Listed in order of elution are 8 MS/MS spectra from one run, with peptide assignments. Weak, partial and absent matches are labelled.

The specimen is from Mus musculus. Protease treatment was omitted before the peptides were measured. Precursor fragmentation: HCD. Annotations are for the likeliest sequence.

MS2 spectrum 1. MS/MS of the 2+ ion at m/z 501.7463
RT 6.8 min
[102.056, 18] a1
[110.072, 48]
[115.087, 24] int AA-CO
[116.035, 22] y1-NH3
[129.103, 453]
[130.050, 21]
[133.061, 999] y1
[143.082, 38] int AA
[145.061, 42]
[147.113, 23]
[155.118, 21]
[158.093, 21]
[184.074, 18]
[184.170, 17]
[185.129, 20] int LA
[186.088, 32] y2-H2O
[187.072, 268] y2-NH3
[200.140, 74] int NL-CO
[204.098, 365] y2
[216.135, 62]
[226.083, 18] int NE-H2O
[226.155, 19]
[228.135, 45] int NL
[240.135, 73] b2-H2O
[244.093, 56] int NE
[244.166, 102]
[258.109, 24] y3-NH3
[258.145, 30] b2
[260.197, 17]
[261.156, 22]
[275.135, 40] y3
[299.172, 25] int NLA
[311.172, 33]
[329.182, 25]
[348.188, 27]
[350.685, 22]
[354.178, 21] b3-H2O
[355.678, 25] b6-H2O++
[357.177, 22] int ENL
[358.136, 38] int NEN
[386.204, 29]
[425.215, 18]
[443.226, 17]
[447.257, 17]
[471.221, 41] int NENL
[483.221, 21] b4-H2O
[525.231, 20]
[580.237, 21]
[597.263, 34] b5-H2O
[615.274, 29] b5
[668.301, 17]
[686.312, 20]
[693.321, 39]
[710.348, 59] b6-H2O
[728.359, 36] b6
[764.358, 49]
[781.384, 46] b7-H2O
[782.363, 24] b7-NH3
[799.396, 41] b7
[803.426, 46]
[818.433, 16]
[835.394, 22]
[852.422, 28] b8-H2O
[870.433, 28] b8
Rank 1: EKNENLAAN
ID confidence: 95%
Not ruled out: nothing close
Theoretical neutral mass: 1001.4778 Da
Precursor error: +0.3 ppm
Stretches of unproven order: E1-K2, N3-N5

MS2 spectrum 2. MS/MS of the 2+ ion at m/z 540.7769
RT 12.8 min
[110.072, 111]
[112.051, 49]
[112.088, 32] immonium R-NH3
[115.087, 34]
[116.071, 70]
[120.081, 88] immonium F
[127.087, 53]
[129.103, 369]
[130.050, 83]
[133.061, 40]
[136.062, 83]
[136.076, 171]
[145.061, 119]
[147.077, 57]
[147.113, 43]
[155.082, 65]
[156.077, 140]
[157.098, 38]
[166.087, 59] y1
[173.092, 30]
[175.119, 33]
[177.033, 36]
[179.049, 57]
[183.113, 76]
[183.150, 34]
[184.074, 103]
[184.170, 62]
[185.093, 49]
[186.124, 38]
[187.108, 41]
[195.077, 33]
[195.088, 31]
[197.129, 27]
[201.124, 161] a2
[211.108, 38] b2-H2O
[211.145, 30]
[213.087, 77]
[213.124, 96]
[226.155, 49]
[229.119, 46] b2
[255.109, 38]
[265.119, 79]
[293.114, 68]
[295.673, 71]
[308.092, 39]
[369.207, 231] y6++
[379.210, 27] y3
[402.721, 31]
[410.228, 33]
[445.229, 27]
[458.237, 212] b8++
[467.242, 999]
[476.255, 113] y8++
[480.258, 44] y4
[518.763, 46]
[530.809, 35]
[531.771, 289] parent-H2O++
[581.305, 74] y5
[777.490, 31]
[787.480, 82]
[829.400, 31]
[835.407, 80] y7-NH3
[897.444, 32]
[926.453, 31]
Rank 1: EVDRTTGRF
ID confidence: 99%
Not ruled out: nothing close
Theoretical neutral mass: 1079.5360 Da
Precursor error: +3.0 ppm
Stretches of unproven order: G7-R8

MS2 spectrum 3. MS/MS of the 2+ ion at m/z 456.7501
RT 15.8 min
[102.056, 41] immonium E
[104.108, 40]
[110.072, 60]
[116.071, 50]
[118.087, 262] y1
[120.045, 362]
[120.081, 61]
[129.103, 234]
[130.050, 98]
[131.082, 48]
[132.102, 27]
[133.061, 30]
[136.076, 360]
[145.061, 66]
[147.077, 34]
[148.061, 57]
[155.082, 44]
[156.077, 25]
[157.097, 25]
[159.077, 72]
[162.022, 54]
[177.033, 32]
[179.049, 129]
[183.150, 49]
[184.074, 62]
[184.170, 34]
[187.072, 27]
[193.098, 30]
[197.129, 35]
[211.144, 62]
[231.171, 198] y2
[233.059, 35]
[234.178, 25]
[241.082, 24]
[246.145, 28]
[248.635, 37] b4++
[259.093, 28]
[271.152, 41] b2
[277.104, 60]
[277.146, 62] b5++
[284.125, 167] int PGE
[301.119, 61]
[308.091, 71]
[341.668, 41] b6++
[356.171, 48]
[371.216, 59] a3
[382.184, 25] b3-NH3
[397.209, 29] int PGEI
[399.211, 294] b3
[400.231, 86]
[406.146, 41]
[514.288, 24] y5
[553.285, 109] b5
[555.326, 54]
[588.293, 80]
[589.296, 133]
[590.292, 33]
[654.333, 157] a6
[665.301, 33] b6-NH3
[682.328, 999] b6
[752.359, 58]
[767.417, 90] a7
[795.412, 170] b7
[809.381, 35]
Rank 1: RNQPGEIV
ID confidence: 95%
Not ruled out: nothing close
Theoretical neutral mass: 911.4825 Da
Precursor error: +3.5 ppm
Species: Mus musculus
Stretches of unproven order: R1-N2

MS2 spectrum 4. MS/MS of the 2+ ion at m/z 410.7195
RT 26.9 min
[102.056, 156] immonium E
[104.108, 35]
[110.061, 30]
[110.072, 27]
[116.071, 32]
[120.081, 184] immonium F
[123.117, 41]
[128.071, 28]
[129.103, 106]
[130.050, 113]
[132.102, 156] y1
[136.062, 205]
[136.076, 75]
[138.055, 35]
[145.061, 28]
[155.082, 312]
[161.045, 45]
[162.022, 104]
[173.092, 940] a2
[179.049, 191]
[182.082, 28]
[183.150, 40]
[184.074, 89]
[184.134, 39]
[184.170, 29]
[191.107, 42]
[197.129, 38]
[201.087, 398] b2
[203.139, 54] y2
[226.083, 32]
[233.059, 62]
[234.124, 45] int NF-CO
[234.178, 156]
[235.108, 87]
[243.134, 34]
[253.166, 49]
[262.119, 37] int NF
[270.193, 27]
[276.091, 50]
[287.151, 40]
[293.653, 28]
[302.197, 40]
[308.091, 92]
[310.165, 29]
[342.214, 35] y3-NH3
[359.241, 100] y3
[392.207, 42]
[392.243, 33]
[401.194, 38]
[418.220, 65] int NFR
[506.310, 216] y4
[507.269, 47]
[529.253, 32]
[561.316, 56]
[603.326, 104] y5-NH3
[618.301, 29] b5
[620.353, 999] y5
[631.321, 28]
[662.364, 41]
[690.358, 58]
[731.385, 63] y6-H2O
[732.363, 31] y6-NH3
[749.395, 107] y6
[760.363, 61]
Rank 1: AENFRAL
ID confidence: 90%
Not ruled out: nothing close
Theoretical neutral mass: 819.4239 Da
Precursor error: +0.7 ppm
Stretches of unproven order: none

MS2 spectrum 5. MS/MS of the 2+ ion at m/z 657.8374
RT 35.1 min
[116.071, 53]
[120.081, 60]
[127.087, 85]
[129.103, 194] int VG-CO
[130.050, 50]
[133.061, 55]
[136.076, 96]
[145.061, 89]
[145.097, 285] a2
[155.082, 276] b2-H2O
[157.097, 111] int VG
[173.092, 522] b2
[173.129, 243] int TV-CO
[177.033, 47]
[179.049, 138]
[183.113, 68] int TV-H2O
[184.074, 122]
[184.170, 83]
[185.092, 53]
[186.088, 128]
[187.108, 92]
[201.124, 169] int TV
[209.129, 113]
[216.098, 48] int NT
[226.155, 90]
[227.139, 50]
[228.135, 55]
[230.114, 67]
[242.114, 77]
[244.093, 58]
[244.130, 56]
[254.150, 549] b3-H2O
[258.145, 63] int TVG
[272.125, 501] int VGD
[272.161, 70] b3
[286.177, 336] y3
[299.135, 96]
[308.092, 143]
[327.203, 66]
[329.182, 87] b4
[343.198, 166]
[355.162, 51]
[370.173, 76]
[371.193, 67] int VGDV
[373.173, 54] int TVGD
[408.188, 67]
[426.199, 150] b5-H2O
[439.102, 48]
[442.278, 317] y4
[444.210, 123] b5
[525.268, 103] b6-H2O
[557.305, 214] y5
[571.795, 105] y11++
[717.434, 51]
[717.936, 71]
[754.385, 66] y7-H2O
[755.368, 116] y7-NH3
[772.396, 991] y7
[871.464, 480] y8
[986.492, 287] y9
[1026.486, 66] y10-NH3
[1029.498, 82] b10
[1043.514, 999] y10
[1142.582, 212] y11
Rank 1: ATVGDVNTDRPGL
ID confidence: 99%
Not ruled out: nothing close
Theoretical neutral mass: 1313.6575 Da
Precursor error: +2.1 ppm
Species: Mus musculus
Stretches of unproven order: A1-T2, N7-T8, P11-L13

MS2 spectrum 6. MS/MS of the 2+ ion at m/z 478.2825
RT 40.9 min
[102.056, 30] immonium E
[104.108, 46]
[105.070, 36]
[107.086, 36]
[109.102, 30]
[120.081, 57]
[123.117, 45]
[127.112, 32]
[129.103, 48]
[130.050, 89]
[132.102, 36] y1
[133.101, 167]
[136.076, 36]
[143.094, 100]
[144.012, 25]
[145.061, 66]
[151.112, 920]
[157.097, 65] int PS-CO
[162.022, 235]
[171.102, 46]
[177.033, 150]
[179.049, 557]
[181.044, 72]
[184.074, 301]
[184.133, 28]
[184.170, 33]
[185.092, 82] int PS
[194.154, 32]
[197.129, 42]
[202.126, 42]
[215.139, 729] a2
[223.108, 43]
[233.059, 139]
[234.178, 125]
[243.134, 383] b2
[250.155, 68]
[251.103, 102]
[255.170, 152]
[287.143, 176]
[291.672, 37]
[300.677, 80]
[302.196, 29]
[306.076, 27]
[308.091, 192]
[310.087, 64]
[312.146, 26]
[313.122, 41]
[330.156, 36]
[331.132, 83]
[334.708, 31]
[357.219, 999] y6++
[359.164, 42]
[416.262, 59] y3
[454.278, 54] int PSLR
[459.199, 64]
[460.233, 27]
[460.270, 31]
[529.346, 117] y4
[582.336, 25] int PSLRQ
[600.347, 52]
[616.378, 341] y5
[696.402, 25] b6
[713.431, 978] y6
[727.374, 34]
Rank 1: IEPSLRQL
ID confidence: 98%
Not ruled out: nothing close
Theoretical neutral mass: 954.5498 Da
Precursor error: +0.6 ppm
Species: Mus musculus
Stretches of unproven order: I1-E2

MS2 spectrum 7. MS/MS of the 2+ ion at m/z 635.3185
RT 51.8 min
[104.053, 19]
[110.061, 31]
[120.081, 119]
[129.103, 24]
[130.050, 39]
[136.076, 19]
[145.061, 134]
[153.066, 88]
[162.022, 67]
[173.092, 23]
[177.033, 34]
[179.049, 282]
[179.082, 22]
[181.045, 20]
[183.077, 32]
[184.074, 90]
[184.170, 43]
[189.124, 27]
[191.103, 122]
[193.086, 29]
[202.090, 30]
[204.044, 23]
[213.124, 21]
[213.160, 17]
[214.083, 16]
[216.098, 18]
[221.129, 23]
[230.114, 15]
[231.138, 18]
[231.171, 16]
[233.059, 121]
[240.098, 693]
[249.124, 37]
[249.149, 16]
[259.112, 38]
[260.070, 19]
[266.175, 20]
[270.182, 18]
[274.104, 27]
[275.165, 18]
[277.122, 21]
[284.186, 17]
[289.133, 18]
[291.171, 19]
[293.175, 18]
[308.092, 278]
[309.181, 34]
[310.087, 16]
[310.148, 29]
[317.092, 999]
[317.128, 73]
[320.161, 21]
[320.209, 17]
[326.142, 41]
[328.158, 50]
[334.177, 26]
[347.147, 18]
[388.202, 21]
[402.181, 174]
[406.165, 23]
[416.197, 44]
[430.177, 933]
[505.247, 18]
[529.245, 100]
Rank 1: none found

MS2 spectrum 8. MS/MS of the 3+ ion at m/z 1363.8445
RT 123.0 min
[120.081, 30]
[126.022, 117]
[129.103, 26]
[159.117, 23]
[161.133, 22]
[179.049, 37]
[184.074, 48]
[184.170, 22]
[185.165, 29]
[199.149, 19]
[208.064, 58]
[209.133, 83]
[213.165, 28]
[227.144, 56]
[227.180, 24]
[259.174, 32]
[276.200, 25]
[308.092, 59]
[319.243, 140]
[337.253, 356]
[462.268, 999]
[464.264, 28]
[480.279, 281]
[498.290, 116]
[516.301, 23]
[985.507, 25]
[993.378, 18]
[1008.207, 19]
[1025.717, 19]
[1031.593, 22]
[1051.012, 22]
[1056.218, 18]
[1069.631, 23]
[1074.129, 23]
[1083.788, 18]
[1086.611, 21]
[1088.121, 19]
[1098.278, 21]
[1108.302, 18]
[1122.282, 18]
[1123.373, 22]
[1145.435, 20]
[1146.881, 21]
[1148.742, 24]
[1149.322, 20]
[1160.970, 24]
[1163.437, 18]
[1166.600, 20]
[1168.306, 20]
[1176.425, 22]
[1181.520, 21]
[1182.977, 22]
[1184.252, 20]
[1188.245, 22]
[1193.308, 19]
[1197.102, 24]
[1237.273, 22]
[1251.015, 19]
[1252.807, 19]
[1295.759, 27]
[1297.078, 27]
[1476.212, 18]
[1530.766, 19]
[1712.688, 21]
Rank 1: no peptide assigned